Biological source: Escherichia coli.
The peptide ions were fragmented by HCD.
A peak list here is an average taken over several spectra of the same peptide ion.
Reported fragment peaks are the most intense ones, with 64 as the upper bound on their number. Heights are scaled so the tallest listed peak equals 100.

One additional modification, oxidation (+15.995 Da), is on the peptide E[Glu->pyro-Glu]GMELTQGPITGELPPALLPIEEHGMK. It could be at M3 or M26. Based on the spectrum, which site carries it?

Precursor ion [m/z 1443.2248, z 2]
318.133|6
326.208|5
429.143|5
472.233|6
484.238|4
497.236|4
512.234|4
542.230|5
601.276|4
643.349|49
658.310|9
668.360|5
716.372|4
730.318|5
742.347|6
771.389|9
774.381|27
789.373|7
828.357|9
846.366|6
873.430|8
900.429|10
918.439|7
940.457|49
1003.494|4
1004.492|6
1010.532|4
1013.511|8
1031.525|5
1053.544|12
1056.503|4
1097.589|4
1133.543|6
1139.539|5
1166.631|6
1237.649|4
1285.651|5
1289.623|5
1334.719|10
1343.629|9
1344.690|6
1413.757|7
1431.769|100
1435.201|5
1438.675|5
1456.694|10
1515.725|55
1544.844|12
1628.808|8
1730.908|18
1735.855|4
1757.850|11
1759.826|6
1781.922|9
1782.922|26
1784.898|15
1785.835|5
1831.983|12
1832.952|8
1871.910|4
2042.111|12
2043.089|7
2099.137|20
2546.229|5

It is M3, and not M26, that fits y8 at 940.457, y13 at 1431.769 and y20 at 2099.137. The residue carrying it is M3: E[Glu->pyro-Glu]GM[Oxidation]ELTQGPITGELPPALLPIEEHGMK.

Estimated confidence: 99%
Identified fragments: 472.233: y4; 601.276: y5; 716.372: y13++; 730.318: y6; 940.457: y8; 1053.544: y9; 1166.631: y10; 1237.649: y11; 1285.651: y24++; 1334.719: y12; 1413.757: y13-H2O; 1431.769: y13; 1544.844: y14; 1730.908: y16; 1831.983: y17; 1832.952: b18; 2042.111: y19; 2043.089: b20; 2099.137: y20